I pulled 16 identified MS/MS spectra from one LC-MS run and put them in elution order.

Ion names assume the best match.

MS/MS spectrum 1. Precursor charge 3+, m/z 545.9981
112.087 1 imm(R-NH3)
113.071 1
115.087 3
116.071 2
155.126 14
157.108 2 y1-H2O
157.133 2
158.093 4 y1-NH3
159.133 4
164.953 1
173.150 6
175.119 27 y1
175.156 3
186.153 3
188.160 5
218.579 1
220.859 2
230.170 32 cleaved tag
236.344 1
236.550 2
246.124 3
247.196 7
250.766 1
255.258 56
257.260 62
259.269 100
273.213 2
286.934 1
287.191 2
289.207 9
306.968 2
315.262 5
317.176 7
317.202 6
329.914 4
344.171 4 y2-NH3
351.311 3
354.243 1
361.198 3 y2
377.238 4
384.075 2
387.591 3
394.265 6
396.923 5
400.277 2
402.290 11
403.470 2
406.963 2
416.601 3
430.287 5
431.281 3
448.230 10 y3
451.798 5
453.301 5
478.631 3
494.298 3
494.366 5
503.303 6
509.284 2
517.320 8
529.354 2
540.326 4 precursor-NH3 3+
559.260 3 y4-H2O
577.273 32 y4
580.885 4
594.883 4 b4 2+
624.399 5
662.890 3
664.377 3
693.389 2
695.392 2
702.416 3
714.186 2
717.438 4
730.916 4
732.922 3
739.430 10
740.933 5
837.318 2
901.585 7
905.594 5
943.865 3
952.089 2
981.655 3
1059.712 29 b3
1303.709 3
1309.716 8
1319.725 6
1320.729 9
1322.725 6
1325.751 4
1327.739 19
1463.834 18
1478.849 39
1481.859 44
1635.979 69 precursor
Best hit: (tmt)-K(tmt)K(tmt)DESWR
Assignment confidence: 0.90
Precursor error: +0.7 ppm; Bonds covered: 4 of 6; Precursor neutral mass: 1634.972 Da

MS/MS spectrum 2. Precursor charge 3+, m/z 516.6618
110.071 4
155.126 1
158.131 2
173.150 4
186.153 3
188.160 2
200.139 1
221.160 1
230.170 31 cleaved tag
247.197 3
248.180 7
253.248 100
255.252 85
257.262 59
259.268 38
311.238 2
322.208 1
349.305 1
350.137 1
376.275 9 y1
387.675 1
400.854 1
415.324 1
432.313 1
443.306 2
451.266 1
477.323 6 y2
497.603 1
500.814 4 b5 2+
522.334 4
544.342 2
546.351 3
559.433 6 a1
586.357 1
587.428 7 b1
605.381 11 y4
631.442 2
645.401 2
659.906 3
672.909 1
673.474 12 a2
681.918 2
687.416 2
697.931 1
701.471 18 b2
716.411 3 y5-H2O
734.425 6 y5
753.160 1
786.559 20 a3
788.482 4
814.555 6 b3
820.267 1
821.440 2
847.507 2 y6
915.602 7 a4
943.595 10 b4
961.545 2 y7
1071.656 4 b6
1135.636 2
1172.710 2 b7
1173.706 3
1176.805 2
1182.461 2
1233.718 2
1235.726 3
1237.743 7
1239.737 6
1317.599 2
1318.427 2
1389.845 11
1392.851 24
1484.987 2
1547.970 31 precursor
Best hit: (tmt)-K(tmt)NIEGATK(tmt)
Assignment confidence: 0.99
Precursor error: -1.0 ppm; Bonds covered: 7 of 7; Precursor neutral mass: 1546.964 Da

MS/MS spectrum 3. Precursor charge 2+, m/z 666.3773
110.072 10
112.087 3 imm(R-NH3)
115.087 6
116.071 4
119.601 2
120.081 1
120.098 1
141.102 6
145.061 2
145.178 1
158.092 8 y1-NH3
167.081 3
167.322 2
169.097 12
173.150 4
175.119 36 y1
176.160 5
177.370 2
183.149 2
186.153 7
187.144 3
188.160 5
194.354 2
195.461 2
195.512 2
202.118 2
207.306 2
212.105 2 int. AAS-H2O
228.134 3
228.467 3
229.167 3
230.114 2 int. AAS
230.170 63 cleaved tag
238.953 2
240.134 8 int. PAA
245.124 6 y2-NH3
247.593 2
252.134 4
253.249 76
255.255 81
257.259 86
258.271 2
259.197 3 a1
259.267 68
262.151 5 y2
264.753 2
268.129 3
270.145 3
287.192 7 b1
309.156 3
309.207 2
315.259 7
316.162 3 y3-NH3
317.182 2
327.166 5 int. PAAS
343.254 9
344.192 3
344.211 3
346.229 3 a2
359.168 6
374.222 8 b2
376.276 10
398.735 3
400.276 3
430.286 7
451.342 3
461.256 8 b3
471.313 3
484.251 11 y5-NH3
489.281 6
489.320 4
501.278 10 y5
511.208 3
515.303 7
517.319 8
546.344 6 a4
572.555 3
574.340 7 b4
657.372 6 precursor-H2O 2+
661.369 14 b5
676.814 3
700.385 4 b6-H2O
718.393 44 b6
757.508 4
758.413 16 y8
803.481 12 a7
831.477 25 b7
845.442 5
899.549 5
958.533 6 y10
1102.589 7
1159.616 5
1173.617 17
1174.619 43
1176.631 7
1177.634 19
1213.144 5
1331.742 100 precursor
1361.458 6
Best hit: (tmt)-GSSLSGIPAASR
Assignment confidence: 0.99
Precursor error: -0.5 ppm; Bonds covered: 9 of 11; Precursor neutral mass: 1330.740 Da

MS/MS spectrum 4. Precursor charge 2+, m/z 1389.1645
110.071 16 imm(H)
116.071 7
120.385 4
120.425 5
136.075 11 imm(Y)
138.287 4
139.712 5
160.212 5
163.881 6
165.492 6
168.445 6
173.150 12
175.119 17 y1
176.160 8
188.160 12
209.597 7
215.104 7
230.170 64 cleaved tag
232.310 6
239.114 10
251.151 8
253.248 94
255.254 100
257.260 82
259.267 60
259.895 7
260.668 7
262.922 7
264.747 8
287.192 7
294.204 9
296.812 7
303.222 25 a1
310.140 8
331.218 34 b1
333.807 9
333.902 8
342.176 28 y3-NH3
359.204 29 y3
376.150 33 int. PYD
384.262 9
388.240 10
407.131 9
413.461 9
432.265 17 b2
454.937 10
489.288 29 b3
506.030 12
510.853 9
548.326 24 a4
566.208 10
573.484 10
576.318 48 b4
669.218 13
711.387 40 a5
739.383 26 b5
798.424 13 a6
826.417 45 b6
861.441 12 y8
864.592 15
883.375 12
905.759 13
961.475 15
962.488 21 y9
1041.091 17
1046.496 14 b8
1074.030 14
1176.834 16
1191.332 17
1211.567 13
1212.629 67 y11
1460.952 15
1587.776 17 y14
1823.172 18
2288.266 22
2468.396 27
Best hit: (tmt)-TTGSYSYGGSPYDIHTSSLSQPSR
Assignment confidence: 0.99
Precursor error: +0.1 ppm; Bonds covered: 13 of 23; Precursor neutral mass: 2776.314 Da

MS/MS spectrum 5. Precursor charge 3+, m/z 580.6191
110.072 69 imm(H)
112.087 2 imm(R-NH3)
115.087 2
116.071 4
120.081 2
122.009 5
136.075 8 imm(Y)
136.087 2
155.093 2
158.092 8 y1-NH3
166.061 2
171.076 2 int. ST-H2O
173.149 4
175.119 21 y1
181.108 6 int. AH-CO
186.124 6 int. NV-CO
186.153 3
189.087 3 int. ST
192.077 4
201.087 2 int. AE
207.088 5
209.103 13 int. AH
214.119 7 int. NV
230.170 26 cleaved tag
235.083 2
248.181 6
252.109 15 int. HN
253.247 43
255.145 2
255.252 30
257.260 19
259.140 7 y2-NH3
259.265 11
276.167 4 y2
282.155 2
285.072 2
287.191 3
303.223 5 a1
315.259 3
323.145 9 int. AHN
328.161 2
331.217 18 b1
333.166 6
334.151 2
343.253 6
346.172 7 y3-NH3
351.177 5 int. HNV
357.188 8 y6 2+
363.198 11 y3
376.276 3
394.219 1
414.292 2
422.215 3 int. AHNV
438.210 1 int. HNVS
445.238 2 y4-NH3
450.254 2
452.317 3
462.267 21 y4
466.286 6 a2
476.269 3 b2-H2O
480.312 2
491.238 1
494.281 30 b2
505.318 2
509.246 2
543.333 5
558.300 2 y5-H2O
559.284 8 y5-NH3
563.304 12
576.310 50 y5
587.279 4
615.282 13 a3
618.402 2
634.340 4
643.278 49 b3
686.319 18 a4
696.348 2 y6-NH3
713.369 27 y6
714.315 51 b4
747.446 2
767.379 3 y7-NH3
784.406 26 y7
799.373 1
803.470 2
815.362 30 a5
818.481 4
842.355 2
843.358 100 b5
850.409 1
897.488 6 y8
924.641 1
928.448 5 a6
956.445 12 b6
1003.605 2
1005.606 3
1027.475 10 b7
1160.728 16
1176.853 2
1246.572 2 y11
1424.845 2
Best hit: [+229.1629]-TYC[+45.9877]AEIAHNVSTR
Assignment confidence: 0.90
Precursor neutral mass: 1738.835 Da

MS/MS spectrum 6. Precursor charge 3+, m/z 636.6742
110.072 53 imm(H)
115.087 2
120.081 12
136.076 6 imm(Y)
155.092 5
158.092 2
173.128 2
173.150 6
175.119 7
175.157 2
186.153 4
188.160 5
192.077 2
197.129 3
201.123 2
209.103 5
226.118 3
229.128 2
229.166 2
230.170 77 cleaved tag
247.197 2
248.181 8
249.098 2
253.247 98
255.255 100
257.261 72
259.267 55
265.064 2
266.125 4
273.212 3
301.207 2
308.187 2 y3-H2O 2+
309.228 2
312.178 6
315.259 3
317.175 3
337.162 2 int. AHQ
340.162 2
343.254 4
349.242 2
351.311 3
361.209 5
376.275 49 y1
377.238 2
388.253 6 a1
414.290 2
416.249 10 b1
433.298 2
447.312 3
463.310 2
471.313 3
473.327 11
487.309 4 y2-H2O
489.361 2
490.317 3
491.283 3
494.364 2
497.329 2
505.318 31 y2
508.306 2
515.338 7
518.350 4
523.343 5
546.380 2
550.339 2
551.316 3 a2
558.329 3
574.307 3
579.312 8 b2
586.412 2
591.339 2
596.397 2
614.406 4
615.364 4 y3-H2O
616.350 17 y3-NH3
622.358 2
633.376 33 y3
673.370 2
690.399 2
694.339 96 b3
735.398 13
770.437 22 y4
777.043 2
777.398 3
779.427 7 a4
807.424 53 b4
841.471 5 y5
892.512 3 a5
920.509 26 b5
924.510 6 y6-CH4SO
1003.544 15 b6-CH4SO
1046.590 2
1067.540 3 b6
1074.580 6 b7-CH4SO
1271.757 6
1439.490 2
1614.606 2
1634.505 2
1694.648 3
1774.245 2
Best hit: (tmt)-WYDLLM(ox)AHQEK(tmt)
Assignment confidence: 0.99
Precursor error: -0.5 ppm; Bonds covered: 10 of 10; Precursor neutral mass: 1907.001 Da

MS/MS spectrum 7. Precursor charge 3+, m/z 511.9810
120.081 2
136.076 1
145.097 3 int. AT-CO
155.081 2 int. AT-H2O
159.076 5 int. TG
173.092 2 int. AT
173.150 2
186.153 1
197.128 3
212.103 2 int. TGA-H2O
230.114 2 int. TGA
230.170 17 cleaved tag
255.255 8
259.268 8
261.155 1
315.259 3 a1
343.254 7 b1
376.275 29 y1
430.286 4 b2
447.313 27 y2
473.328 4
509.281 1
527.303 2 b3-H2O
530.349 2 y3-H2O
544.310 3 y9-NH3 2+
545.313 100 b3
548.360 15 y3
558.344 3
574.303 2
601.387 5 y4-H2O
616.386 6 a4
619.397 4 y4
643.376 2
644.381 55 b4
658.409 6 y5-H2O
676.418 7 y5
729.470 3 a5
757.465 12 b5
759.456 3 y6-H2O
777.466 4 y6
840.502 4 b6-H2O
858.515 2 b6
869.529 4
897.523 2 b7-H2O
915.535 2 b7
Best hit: (tmt)-LSDVLTGATAK(tmt)
Assignment confidence: 0.99
Precursor error: +2.1 ppm; Bonds covered: 10 of 10; Precursor neutral mass: 1532.921 Da

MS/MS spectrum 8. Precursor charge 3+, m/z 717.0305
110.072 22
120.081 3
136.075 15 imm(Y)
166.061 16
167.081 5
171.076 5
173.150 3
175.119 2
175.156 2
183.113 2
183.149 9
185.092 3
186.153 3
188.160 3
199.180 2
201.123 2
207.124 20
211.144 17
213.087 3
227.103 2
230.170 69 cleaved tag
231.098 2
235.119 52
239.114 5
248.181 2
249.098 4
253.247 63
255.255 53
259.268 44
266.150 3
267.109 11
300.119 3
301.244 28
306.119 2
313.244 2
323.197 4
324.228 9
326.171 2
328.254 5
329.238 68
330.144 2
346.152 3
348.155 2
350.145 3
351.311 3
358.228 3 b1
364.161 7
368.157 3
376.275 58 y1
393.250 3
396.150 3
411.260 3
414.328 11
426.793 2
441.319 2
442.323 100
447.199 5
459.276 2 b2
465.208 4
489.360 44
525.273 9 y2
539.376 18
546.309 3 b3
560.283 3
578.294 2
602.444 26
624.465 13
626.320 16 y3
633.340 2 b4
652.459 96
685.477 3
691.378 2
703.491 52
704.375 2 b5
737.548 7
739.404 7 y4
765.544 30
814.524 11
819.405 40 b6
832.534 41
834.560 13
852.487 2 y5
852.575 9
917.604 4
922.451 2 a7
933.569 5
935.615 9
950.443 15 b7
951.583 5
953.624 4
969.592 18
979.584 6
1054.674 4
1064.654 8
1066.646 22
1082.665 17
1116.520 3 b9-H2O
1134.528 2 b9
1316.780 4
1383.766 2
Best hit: [+229.1629]-QTSSADMPSYLITC[+45.9877]K[+229.1629]
Assignment confidence: 0.90
Precursor neutral mass: 2148.070 Da
Probably co-isolated: (tmt)-VIPLISTEPHETLLK(tmt) (3+), giving 442.323 b2 | 489.360 y2 | 539.376 b3 | 602.444 y3 | 652.459 b4 | 703.491 y4 | 765.544 b5 | 832.534 y5 | 852.575 b6 | 953.624 b7 | 969.592 y6 | 1066.646 y7 | 1082.665 b8 | 1316.780 b10 | 1383.766 y10

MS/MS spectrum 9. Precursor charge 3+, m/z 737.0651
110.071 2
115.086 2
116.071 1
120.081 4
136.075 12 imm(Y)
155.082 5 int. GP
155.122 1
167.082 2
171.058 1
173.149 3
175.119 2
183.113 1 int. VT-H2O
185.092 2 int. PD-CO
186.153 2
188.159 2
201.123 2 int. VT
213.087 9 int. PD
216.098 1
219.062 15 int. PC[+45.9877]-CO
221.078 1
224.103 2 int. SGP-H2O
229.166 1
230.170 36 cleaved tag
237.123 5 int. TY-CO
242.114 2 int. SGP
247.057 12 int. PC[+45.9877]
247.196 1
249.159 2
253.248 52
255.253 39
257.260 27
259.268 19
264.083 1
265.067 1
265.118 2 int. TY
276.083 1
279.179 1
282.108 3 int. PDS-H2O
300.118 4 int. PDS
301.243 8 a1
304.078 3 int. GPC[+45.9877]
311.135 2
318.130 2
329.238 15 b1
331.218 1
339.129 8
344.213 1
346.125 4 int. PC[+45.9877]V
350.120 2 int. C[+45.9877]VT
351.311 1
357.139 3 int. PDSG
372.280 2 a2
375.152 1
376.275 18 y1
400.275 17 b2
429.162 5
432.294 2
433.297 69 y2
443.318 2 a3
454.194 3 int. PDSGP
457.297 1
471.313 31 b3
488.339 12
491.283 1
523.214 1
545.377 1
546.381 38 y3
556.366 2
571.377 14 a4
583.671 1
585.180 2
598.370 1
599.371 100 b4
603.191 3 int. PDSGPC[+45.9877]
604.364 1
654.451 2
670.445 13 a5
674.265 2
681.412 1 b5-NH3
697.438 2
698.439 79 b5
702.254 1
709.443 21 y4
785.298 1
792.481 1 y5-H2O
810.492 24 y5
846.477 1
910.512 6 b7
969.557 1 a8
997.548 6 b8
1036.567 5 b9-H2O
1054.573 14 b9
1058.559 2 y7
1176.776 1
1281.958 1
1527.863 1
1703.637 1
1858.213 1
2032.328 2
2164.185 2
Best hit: [+229.1629]-VAAQVPDSGPC[+45.9877]VTYIGK[+229.1629]
Assignment confidence: 0.90
Precursor neutral mass: 2208.173 Da

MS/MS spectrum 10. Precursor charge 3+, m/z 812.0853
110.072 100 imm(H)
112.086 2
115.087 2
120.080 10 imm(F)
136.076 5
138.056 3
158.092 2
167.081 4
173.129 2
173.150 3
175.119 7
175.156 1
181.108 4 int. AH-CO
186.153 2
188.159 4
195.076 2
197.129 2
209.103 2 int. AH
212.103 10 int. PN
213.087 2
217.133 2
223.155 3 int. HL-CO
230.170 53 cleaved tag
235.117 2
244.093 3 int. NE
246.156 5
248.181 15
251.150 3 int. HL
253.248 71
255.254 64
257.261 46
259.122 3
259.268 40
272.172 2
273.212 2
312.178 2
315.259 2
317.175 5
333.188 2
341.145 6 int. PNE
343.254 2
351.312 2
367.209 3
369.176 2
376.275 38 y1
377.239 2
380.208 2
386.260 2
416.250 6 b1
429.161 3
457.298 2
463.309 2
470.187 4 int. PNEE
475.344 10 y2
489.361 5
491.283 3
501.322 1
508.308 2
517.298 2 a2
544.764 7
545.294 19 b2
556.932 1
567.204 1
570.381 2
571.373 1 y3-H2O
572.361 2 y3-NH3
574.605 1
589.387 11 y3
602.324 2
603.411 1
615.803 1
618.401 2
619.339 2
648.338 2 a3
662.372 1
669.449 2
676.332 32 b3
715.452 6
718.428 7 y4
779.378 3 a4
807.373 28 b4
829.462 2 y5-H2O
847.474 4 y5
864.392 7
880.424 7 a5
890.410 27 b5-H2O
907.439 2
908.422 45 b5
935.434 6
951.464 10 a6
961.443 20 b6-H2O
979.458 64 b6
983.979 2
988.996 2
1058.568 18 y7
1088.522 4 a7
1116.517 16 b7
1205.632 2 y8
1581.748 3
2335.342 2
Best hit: (tmt)-WEMMTAHLFPNEENVK(tmt)
Assignment confidence: 0.99
Precursor error: +4.7 ppm; Bonds covered: 14 of 15; Precursor neutral mass: 2433.234 Da

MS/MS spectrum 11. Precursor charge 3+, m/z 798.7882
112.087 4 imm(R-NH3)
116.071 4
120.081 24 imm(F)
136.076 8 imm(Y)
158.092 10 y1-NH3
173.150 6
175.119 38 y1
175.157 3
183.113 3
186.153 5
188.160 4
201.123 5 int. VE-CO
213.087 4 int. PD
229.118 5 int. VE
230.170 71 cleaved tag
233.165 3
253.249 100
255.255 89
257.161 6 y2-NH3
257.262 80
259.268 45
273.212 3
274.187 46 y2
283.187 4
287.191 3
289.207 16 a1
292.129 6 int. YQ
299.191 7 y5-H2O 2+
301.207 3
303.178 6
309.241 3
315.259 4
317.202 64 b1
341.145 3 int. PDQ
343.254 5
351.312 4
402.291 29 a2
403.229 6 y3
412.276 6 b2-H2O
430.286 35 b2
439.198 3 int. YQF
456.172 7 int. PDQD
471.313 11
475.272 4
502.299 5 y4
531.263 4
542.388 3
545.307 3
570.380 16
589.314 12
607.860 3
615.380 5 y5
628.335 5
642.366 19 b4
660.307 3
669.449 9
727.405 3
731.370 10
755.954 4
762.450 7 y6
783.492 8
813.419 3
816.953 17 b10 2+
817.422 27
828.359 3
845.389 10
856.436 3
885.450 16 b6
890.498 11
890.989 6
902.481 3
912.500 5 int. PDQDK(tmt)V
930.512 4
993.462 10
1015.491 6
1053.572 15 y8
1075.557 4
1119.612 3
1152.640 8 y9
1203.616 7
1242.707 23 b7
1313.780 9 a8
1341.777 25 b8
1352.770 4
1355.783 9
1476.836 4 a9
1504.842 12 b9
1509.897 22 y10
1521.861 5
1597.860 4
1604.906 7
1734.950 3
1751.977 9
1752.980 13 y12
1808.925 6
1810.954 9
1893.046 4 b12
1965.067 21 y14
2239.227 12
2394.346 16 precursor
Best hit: (tmt)-SIPDQDK(tmt)VYQFIVEVR
Assignment confidence: 0.99
Precursor error: +2.8 ppm; Bonds covered: 13 of 15; Precursor neutral mass: 2393.343 Da

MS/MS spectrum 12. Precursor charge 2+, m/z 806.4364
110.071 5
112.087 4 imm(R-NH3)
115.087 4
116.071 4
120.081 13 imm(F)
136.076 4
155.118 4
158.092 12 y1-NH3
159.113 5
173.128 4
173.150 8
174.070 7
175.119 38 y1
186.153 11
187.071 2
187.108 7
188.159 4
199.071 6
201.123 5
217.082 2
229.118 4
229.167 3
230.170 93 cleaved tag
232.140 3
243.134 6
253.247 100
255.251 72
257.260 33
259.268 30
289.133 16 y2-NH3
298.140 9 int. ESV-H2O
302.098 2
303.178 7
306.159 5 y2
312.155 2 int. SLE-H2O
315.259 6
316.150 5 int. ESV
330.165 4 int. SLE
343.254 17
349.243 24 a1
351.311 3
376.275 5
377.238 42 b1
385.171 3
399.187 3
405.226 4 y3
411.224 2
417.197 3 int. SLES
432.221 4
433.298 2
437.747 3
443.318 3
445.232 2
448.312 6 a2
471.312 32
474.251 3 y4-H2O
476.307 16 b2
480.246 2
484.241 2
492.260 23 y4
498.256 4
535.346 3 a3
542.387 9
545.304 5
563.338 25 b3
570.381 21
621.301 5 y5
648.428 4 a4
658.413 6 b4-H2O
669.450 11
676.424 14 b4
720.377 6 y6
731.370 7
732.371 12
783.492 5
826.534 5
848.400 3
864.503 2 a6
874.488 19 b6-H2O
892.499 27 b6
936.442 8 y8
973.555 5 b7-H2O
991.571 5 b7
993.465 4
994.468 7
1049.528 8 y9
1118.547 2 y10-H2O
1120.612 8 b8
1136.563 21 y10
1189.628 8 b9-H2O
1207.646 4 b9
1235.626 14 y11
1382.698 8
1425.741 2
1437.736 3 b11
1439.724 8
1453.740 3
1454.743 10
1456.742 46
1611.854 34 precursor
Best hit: (tmt)-FVSLESVESVMR
Assignment confidence: 0.99
Precursor error: +2.6 ppm; Bonds covered: 10 of 11; Precursor neutral mass: 1610.858 Da

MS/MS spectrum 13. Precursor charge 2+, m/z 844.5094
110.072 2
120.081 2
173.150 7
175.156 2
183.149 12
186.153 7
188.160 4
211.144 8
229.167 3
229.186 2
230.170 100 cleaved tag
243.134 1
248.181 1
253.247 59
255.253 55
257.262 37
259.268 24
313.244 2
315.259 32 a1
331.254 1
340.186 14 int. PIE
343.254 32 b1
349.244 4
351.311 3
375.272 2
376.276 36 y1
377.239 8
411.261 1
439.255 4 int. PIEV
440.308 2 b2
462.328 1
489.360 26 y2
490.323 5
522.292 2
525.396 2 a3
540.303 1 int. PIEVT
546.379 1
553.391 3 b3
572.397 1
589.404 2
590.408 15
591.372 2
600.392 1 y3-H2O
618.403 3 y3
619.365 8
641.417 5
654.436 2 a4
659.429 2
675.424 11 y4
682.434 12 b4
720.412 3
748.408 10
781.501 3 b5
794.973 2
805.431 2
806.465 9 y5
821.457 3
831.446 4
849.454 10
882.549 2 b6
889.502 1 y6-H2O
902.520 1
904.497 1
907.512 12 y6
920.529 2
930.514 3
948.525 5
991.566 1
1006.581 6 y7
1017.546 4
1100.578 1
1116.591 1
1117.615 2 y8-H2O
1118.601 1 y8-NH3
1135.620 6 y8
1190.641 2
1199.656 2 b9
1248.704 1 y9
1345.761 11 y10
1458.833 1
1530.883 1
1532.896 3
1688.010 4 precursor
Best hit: (tmt)-LPIEVTMGELK(tmt)
Assignment confidence: 0.99
Precursor error: +2.8 ppm; Bonds covered: 10 of 10; Precursor neutral mass: 1687.004 Da

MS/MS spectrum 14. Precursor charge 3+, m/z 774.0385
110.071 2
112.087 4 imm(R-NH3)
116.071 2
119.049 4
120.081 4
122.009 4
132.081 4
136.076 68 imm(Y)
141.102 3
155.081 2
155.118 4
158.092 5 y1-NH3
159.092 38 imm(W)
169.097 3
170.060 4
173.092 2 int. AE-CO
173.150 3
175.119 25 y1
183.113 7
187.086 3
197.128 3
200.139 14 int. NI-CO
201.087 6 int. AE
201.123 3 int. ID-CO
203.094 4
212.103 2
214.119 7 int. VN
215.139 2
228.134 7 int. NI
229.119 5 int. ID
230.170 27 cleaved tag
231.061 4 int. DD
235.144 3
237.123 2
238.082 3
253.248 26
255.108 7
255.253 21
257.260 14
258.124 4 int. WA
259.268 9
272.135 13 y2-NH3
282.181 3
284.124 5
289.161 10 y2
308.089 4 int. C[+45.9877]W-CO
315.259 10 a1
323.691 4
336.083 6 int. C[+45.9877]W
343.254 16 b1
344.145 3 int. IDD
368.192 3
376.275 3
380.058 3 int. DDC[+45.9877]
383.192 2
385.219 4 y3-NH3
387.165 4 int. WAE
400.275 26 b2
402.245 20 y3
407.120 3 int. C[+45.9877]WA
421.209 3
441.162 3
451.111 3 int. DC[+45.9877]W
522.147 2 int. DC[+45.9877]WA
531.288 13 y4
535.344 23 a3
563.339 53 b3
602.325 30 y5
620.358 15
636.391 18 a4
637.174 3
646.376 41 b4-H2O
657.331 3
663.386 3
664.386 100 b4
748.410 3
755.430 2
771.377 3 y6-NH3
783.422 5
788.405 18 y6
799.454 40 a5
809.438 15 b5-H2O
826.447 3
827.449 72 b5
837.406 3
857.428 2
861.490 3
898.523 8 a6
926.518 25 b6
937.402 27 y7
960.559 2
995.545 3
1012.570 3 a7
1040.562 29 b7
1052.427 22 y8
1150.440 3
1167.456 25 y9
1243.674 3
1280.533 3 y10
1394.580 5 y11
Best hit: [+229.1629]-LGYTYVNIDDC[+45.9877]WAELNR
Assignment confidence: 0.90
Precursor neutral mass: 2319.094 Da

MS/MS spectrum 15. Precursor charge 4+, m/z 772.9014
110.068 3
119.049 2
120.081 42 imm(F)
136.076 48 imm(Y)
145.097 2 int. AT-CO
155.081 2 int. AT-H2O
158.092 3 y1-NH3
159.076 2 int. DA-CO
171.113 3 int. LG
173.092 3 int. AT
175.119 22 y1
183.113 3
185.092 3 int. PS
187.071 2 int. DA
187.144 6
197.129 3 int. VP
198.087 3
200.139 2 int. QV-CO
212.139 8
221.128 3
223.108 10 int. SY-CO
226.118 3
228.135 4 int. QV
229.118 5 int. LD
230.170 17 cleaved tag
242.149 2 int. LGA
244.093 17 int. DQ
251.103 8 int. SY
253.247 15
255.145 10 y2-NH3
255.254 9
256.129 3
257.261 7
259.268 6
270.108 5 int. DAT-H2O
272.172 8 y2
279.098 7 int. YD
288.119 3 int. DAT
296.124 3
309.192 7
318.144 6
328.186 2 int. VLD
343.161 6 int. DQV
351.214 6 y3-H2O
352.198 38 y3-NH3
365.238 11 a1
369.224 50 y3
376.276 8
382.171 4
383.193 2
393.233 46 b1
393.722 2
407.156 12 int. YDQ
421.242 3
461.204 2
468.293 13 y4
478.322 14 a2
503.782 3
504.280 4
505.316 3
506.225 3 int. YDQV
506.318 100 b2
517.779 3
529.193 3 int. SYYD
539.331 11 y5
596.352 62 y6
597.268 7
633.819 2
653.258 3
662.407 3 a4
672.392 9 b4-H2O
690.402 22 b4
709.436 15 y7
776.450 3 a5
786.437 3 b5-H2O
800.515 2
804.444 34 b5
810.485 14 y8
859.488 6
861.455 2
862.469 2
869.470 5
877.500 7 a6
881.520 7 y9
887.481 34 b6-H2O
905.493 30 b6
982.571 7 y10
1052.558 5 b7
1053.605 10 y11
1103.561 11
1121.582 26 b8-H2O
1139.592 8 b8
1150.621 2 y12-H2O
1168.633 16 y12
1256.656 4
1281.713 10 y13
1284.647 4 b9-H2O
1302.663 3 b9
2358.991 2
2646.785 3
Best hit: (tmt)-YIPSNTFSYYDQVLDATATLGAVPPR
Assignment confidence: 0.99
Precursor error: +0.3 ppm; Bonds covered: 21 of 25; Precursor neutral mass: 3087.576 Da

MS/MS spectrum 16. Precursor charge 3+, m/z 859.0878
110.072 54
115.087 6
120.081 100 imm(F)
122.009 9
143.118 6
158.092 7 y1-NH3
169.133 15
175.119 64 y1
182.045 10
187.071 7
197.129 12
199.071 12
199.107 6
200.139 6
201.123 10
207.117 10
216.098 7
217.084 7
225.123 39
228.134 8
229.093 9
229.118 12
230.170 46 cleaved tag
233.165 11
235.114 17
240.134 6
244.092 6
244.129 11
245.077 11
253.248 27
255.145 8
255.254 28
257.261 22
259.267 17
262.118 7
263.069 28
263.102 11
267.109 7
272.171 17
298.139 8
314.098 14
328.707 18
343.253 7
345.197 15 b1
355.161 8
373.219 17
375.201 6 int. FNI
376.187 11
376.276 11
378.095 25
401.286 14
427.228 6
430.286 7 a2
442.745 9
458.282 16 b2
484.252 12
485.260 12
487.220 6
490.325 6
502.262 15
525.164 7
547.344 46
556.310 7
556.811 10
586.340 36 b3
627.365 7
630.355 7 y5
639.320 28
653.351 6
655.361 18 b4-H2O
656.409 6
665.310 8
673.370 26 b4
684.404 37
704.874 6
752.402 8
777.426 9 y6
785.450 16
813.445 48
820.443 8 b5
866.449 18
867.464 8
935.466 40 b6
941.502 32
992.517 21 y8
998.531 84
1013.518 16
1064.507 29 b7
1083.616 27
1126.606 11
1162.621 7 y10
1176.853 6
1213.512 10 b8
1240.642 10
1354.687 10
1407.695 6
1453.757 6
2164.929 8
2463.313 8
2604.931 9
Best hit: [+229.1629]-DLQSFDEC[+45.9877]LSGINTFNILDR
Assignment confidence: 0.90
Precursor neutral mass: 2574.242 Da

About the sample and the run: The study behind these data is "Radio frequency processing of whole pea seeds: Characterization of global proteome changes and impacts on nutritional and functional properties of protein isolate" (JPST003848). The origin of the sample is Lathyrus oleraceus subsp. oleraceus. Sample details: material: seed protein isolate. Proteolytic enzyme: trypsin. Instrument = Q Exactive.